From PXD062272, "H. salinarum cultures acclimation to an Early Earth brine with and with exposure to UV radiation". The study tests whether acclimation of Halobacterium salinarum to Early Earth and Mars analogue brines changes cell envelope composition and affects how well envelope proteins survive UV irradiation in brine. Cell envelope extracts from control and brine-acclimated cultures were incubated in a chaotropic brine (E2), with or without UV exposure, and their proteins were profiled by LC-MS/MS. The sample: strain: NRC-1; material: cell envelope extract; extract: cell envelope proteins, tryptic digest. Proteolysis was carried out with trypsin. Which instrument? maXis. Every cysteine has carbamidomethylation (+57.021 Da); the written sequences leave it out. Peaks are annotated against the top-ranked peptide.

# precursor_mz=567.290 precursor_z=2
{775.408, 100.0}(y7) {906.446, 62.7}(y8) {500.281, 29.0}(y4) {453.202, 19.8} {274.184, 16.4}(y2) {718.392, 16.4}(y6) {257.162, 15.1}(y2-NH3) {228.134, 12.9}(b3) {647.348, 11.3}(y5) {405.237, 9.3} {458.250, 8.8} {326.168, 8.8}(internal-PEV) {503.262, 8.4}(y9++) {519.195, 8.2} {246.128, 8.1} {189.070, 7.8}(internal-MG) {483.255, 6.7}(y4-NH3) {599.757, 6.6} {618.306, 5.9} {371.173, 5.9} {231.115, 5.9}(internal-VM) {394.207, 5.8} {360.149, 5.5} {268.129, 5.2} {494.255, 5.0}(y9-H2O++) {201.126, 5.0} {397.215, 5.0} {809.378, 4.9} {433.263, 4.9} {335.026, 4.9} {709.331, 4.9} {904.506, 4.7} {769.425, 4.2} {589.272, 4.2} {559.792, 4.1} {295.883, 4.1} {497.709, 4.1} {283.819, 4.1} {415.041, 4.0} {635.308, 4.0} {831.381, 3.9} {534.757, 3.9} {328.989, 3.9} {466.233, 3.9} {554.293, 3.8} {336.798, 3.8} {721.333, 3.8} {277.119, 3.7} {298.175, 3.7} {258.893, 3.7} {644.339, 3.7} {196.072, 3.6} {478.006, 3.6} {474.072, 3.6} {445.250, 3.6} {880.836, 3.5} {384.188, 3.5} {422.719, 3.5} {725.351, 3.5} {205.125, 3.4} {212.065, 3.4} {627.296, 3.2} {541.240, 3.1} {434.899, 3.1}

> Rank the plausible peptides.
GAVMGAFPEVR
How sure: 99%

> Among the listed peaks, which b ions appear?
b3.

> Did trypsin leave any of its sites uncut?
The peptide contains none.